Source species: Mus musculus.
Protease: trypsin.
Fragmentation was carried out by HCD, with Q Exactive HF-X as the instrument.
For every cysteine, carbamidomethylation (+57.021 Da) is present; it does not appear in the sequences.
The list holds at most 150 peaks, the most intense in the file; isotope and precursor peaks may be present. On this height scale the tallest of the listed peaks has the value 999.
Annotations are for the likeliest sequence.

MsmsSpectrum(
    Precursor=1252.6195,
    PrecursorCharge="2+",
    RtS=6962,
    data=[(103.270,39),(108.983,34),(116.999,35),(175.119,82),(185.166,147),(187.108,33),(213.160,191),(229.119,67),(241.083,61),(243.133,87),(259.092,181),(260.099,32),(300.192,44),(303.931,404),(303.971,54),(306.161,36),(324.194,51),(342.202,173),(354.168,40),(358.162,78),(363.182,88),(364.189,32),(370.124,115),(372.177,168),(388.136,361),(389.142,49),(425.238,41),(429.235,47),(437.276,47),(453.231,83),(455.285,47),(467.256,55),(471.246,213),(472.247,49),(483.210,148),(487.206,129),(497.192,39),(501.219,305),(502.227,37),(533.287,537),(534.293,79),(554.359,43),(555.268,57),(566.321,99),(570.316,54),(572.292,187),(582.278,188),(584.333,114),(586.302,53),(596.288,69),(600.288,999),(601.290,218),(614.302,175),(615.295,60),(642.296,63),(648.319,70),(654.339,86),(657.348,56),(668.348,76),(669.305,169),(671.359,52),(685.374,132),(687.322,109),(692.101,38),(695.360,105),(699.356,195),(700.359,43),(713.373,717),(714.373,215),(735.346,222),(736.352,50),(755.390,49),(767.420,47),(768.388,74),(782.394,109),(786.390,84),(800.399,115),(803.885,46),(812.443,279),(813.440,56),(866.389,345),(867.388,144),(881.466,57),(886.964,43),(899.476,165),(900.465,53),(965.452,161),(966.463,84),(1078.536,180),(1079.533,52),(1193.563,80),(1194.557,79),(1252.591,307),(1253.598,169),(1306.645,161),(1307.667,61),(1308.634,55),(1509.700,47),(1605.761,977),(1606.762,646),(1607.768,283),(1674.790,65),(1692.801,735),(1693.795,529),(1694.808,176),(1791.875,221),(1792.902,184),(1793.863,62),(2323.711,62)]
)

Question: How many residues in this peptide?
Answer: Length: 23 residues.

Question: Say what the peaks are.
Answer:
ion	m/z
y1	175.119
a2	185.166
internal VS	187.108
b2	213.160
internal VE	229.119
internal EE-H2O	241.083
internal EI	243.133
internal EE	259.092
internal EE+i	260.099
internal IVS	300.192
y2	306.161
b3-H2O	324.194
b3	342.202
internal EEI-H2O	354.168
internal VEE	358.162
y3	363.182
internal EEE-H2O	370.124
internal EEI	372.177
internal EEE	388.136
internal EEE+i	389.142
internal EIVS	429.235
b4-H2O	453.231
b4	471.246
b4+i	472.247
internal VEEE	487.206
internal EEEI	501.219
y5	533.287
y5+i	534.293
a5	572.292
b5-H2O	582.278
b5	600.288
b5+i	601.290
y6	648.319
a6	685.374
b6-H2O	695.360
b6	713.373
b6+i	714.373
y7	735.346
y7+i	736.352
b7	812.443
b7+i	813.440
y8	866.389
y8+i	867.388
b8-H2O	881.466
b8	899.476
y9	965.452
y9+i	966.463
y10	1078.536
y10+i	1079.533
y11	1193.563
y11+i	1194.557
y12	1306.645
y15	1605.761
y15+i	1606.762
y15+2i	1607.768
y16-H2O	1674.790
y16	1692.801
y16+i	1693.795
y16+2i	1694.808
y17	1791.875

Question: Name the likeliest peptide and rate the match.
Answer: LVEEEIVSPSDLDLVMSDGLGMR (0.99)

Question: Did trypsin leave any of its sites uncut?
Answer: Count: 0.